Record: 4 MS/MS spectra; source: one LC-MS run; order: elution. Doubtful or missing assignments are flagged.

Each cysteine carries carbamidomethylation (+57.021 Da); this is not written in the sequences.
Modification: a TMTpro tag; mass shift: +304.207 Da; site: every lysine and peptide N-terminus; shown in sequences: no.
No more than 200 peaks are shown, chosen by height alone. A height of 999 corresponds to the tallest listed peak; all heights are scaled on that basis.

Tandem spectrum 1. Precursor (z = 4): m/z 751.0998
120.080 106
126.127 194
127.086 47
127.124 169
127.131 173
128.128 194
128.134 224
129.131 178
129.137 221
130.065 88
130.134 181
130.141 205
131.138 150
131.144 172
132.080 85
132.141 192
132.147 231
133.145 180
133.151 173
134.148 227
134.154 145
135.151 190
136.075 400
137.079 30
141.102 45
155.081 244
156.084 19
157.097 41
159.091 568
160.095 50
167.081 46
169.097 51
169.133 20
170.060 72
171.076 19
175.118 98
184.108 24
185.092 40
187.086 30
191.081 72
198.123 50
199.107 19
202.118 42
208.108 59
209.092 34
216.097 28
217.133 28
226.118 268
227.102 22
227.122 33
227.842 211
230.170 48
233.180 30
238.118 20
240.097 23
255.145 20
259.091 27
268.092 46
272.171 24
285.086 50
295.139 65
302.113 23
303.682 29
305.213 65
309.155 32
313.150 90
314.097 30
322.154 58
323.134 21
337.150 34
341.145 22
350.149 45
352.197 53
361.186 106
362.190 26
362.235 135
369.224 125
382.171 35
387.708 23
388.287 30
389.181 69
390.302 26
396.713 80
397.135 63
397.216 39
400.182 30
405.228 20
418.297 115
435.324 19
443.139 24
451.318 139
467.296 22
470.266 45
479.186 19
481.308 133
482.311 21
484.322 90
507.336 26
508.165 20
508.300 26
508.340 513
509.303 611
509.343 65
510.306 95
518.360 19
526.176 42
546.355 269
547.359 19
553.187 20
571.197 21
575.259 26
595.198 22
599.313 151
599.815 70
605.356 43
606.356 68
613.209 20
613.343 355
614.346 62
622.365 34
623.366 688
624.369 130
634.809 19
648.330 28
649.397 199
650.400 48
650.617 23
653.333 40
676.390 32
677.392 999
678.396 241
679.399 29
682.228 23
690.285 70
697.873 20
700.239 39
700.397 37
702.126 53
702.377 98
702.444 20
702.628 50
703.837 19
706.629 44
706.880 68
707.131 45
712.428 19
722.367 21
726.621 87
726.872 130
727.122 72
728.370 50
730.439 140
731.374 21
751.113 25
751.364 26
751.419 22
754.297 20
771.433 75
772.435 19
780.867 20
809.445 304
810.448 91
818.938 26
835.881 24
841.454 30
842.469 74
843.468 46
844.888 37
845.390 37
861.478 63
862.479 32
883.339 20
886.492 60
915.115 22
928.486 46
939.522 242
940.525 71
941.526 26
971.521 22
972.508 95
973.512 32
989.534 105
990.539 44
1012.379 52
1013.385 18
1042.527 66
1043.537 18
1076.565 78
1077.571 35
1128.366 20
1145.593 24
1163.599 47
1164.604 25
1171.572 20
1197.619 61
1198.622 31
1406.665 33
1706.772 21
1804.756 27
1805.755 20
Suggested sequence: GFPAPSQSST(ph)SDEEPGAYWN(deam)GK
Confidence: good, 90%
Runners-up: none in contention
Precursor error: +0.8 ppm
Peak labels:
120.080	F immonium
126.127	reporter ion
127.086	PG-CO internal
127.124	reporter ion
127.131	reporter ion
128.128	reporter ion
128.134	reporter ion
129.131	reporter ion
129.137	reporter ion
130.134	reporter ion
130.141	reporter ion
131.138	reporter ion
131.144	reporter ion
132.141	reporter ion
132.147	reporter ion
133.145	reporter ion
133.151	reporter ion
134.148	reporter ion
134.154	reporter ion
135.151	reporter ion
136.075	Y immonium
137.079	Y immonium 13C
141.102	PA-CO internal
155.081	PG internal
156.084	PG internal 13C
157.097	PS-CO internal
159.091	W immonium
160.095	W immonium 13C
167.081	PS-H2O internal
169.097	PA internal
185.092	PS internal
199.107	EP-CO internal
209.092	EP-H2O internal
216.097	SQ internal
226.118	PGA internal
227.102	EP internal
227.122	PGA internal 13C
259.091	EE internal
295.139	PSQ-H2O internal
302.113	WN(deam) internal
305.213	whole tag
313.150	PSQ internal
322.154	YW-CO internal
350.149	YW internal
362.235	b1
389.181	PGAY internal
396.713	y4-NH3²⁺
397.216	y4-NH3²⁺ 13C
400.182	PSQS internal
405.228	y4²⁺
451.318	y1
481.308	a2
482.311	a2 13C
508.340	y2
509.303	b2
509.343	y2 13C
510.306	b2 13C
575.259	PGAYW internal
599.313	y8²⁺
599.815	y8²⁺ 13C
605.356	y3-H2O
606.356	b3
623.366	y3
624.369	y3 13C
649.397	a4
650.400	a4 13C
677.392	b4
678.396	b4 13C
679.399	b4 13C2
690.285	PGAYWN(deam) internal
809.445	y4
810.448	y4 13C
861.478	b6
862.479	b6 13C
971.521	b7-H2O
972.508	y5
973.512	y5 13C
989.534	b7
990.539	b7 13C
1076.565	b8
1077.571	b8 13C
1145.593	b9-H2O
1163.599	b9
1164.604	b9 13C
1197.619	y8
1198.622	y8 13C
1706.772	b14-H3PO4
1804.756	b14
1805.755	b14 13C

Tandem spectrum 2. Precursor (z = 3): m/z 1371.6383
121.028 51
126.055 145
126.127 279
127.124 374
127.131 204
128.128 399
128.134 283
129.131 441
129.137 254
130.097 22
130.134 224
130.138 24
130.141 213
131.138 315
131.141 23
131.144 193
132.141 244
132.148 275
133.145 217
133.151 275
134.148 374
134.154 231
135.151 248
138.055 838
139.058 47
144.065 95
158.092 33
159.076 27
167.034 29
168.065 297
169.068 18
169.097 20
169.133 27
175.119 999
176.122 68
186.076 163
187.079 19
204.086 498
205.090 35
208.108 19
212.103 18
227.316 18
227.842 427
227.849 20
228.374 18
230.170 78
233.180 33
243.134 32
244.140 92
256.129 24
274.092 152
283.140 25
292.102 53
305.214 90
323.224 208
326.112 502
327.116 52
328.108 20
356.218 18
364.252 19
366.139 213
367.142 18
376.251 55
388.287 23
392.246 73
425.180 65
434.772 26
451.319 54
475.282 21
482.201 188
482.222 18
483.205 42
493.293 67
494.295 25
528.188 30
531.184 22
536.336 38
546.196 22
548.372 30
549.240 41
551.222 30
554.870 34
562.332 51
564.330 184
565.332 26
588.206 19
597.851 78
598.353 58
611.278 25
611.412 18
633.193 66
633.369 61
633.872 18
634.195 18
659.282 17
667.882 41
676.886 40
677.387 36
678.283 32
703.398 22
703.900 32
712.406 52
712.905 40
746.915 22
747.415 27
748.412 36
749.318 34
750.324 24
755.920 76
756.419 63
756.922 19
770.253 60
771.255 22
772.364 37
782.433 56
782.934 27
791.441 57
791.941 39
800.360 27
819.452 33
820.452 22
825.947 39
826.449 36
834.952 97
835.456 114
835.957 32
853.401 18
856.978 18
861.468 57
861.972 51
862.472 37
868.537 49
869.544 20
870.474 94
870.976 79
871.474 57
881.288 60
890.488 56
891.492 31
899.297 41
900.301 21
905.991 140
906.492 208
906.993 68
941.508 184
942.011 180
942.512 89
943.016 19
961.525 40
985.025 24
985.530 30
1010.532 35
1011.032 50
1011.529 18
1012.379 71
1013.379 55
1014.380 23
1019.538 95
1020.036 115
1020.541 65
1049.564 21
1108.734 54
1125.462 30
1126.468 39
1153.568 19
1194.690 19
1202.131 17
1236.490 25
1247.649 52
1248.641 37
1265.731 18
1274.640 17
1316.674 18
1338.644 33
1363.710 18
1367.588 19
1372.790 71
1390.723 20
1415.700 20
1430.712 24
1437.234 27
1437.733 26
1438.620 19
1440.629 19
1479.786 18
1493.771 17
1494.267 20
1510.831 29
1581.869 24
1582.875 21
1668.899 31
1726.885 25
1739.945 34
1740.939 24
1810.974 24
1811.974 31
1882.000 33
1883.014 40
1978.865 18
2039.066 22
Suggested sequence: STAPSAAAS(ph)ASASAAASSPAGGGAEALELLEHCGVCRER isolated at M+1
Confidence: speculative, 20%
Runners-up: STAPSAAASASASAAASS(ph)PAGGGAEALELLEHCGVCRER isolated at M+1 - speculative, 15%; STAPSAAASAS(ph)ASAAASSPAGGGAEALELLEHCGVCRER isolated at M+1 - speculative, 10%; STAPSAAASASAS(ph)AAASSPAGGGAEALELLEHCGVCRER isolated at M+1 - speculative, 5%
The doubt is over which residue is modified.
Peak labels (best match):
126.127	reporter ion
127.124	reporter ion
127.131	reporter ion
128.128	reporter ion
128.134	reporter ion
129.131	reporter ion
129.137	reporter ion
130.134	reporter ion
130.138	reporter ion
130.141	reporter ion
131.138	reporter ion
131.141	reporter ion
131.144	reporter ion
132.141	reporter ion
132.148	reporter ion
133.145	reporter ion
133.151	reporter ion
134.148	reporter ion
134.154	reporter ion
135.151	reporter ion
158.092	y1-NH3
175.119	y1
176.122	y1 13C
305.214	whole tag
364.252	a1
392.246	b1
475.282	b2-H2O
493.293	b2
494.295	b2 13C
536.336	a3
564.330	b3
565.332	b3 13C
748.412	b5
819.452	b6
820.452	b6 13C
890.488	b7
891.492	b7 13C
961.525	b8
1338.644	parent-H3PO4³⁺

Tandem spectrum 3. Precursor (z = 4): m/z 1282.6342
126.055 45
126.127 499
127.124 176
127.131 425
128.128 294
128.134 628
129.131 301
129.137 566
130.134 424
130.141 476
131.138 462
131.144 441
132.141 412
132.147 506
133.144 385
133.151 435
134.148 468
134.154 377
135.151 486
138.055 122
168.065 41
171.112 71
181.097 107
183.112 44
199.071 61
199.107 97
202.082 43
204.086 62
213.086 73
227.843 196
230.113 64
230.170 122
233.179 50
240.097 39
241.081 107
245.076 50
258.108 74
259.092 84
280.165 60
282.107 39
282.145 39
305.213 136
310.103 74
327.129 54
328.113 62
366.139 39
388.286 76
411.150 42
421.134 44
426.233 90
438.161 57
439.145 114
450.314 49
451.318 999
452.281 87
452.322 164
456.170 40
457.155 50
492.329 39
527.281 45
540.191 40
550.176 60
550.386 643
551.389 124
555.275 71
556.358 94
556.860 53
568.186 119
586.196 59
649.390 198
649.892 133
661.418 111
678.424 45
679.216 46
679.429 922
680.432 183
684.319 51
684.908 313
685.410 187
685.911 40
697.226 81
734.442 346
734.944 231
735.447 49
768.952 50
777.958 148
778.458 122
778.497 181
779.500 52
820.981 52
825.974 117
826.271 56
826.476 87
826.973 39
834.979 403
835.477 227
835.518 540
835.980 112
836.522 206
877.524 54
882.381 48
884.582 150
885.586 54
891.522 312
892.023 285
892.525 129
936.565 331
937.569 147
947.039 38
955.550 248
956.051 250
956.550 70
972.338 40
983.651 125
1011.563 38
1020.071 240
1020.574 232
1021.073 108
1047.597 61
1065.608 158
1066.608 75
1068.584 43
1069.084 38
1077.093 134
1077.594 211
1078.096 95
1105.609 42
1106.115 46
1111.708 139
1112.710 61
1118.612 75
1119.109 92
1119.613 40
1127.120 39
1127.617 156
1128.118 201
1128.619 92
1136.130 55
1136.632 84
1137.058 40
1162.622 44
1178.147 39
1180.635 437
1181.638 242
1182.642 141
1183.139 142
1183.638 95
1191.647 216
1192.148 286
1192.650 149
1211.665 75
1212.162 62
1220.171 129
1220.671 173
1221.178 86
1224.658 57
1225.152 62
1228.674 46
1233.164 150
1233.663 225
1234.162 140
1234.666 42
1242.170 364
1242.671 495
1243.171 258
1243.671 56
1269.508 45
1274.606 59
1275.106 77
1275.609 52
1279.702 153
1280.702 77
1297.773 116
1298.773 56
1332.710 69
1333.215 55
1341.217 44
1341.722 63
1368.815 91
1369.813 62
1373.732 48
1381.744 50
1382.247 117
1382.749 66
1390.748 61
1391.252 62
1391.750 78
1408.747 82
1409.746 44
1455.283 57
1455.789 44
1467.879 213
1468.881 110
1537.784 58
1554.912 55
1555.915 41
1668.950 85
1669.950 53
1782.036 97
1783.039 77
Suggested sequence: no reliable match

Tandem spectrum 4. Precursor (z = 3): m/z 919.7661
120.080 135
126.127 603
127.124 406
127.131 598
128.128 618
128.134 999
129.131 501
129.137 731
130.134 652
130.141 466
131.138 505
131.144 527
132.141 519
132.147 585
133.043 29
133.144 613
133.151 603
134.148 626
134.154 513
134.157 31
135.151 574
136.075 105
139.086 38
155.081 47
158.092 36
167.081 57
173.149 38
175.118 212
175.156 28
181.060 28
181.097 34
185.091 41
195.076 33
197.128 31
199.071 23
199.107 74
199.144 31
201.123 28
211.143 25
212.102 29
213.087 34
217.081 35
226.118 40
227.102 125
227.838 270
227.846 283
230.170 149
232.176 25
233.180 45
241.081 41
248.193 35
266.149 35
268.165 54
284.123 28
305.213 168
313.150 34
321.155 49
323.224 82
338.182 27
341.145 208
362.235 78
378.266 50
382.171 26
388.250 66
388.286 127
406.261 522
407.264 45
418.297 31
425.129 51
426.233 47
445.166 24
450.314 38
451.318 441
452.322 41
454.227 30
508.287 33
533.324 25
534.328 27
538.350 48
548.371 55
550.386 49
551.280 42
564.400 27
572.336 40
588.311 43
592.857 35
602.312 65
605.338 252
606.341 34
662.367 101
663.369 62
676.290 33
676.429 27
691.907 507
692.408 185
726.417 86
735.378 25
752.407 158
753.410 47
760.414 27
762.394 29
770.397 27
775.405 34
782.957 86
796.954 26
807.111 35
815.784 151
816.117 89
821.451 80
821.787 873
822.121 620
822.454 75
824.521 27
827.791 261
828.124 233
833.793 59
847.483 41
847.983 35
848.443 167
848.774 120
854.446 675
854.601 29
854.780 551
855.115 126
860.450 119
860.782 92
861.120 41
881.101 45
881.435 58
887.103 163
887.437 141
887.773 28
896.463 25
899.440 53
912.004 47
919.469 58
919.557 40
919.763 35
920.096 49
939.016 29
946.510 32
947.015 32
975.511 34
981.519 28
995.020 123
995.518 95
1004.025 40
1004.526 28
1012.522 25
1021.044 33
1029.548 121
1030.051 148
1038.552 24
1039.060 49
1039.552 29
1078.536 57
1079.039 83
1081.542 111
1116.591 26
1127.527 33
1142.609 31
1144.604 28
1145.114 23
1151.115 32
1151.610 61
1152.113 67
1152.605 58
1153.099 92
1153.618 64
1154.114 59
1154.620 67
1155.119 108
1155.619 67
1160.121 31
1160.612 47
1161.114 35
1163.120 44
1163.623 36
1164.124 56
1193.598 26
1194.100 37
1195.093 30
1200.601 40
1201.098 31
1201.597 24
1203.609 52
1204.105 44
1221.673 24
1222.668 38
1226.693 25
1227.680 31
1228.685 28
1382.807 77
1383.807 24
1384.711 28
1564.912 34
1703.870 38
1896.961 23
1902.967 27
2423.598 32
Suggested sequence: TPS(ph)S(ph)EEIS(ph)PTKFPGLYR
Confidence: firm, 98%
Runners-up: none in contention
Precursor error: +0.1 ppm
Peak labels:
120.080	F immonium
126.127	reporter ion
127.124	reporter ion
127.131	reporter ion
128.128	reporter ion
128.134	reporter ion
129.131	reporter ion
129.137	reporter ion
130.134	reporter ion
130.141	reporter ion
131.138	reporter ion
131.144	reporter ion
132.141	reporter ion
132.147	reporter ion
133.144	reporter ion
133.151	reporter ion
134.148	reporter ion
134.154	reporter ion
134.157	reporter ion
135.151	reporter ion
136.075	Y immonium
158.092	y1-NH3
175.118	y1
268.165	PGL internal
305.213	whole tag
321.155	y2-NH3
338.182	y2
378.266	a1
406.261	b1
407.264	b1 13C
508.287	y4
572.336	b3-H3PO4
588.311	y5-NH3
592.857	y7²⁺
605.338	y5
606.341	y5 13C
691.907	y9²⁺
692.408	y9²⁺ 13C
726.417	y10-H3PO4²⁺
735.378	y6-NH3
752.407	y6
753.410	y6 13C
775.405	y10²⁺
782.957	y11-H3PO4²⁺
847.483	y12-H3PO4²⁺
847.983	y12-H3PO4²⁺ 13C
887.103	parent-H3PO4³⁺
887.437	parent-H3PO4³⁺ 13C
887.773	parent-H3PO4³⁺ 13C2
896.463	y12²⁺
912.004	y13-H3PO4²⁺
919.763	parent³⁺
920.096	parent³⁺ 13C
1127.527	y16-H3PO4²⁺
1382.807	y9
1383.807	y9 13C
1564.912	y11-H3PO4
1902.967	y13-H2O

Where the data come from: This sample is of Homo sapiens origin. The sample: method: TMTpro 18-plex, Orbitrap HCD MS2. Proteolysis was carried out with trypsin. The data were collected using HCD fragmentation.